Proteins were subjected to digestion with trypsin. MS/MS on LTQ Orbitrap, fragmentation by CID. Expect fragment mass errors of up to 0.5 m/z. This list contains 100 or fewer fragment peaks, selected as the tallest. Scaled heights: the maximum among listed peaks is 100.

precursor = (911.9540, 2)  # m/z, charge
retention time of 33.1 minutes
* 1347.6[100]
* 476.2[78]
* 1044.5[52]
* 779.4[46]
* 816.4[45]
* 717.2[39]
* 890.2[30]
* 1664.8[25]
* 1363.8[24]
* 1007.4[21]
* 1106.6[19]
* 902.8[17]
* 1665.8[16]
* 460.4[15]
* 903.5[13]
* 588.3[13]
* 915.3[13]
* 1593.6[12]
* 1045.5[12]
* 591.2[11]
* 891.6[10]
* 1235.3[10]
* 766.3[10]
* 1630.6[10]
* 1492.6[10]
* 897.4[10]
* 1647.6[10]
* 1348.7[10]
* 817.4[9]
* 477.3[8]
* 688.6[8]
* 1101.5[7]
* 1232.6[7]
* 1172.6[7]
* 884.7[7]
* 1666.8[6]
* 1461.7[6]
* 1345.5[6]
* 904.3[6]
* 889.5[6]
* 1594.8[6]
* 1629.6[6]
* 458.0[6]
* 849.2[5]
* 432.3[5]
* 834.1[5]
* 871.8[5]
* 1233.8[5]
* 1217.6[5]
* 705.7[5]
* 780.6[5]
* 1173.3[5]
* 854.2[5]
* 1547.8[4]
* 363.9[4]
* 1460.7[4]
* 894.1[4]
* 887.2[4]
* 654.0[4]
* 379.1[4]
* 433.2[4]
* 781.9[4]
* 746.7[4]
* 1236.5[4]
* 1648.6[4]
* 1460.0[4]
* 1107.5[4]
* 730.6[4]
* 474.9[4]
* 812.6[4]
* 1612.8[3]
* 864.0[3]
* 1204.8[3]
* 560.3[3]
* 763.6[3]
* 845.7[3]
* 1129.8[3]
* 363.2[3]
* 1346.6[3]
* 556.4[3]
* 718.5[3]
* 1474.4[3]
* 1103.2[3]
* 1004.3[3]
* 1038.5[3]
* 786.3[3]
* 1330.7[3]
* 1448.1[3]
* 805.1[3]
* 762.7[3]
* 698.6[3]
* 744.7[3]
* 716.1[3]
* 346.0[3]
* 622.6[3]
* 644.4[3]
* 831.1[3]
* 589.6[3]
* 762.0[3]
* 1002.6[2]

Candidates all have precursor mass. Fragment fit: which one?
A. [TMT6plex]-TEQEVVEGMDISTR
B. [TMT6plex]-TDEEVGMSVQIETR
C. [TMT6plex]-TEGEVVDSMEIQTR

It is A, [TMT6plex]-TEQEVVEGMDISTR. Matched fragment ions of the b and y series: 22 for A, 5 for B and 10 for C.

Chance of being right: 99%
Marked peaks: y_3 363.2 | a_2 432.3 | b_2 460.4 | y_4 476.2 | y_4 M+1 477.3 | a_3 560.3 | b_3 588.3 | y_5 591.2 | b_4 717.2 | y_7 779.4 | y_7 M+1 780.6 | b_5 816.4 | b_5 M+1 817.4 | y_8-H2O 890.2 | b_6-H2O 897.4 | precursor-H2O^2 902.8 | b_6 915.3 | y_9 1007.4 | b_7 1044.5 | b_7 M+1 1045.5 | b_8 1101.5 | y_10 1106.6 | y_10 M+1 1107.5 | y_11-H2O 1217.6 | b_9 1232.6 | b_9 M+1 1233.8 | y_11 1235.3 | y_11 M+1 1236.5 | b_10 1347.6 | b_10 M+1 1348.7 | y_12 1363.8 | b_11 1460.7 | y_13 1492.6 | b_12 1547.8 | b_13-H2O 1630.6